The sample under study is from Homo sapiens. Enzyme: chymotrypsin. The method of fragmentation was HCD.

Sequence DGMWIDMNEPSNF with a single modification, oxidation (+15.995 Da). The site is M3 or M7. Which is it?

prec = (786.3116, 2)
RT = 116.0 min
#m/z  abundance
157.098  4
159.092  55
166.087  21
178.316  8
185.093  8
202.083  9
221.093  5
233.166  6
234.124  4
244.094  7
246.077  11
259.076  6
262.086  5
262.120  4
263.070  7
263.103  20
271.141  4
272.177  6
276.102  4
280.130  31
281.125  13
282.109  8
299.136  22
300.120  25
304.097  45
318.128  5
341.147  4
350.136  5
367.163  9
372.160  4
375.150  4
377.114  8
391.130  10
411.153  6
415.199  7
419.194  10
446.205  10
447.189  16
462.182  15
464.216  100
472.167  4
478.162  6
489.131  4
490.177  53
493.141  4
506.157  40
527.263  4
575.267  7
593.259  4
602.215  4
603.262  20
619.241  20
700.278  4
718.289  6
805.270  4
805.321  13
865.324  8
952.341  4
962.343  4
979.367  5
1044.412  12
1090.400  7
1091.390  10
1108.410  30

The modification is on M7: DGMWIDM[Oxidation]NEPSNF. There is a fit between b3 at 304.097, b4 at 490.177 and b5 at 603.262 and M7, and none between b3 at 304.097, b4 at 490.177 and b5 at 603.262 and M3.

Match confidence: 0.99
Peak assignments:
157.098 → internal-PS-CO
159.092 → W immonium
166.087 → y1
185.093 → internal-PS
202.083 → internal-SN
244.094 → internal-NE
262.086 → internal-M[Oxidation]N
262.120 → y2-H2O
263.070 → internal-DM[Oxidation]
263.103 → y2-NH3
276.102 → a3
280.130 → y2
281.125 → internal-PSN-H2O
299.136 → internal-PSN
304.097 → b3
318.128 → internal-MW
341.147 → internal-NEP
350.136 → y3-NH3
367.163 → y3
375.150 → internal-GMW
377.114 → internal-DM[Oxidation]N
391.130 → internal-M[Oxidation]NE
415.199 → internal-WID
446.205 → y4-H2O
447.189 → y4-NH3
462.182 → a4
464.216 → y4
472.167 → b4-H2O
490.177 → b4
506.157 → internal-DM[Oxidation]NE
575.267 → a5
593.259 → y5
603.262 → b5
700.278 → b6-H2O
718.289 → b6
865.324 → b7
952.341 → y8-NH3
962.343 → b8-NH3
979.367 → b8
1044.412 → b9-CH4SO
1090.400 → b9-H2O
1091.390 → b9-NH3
1108.410 → b9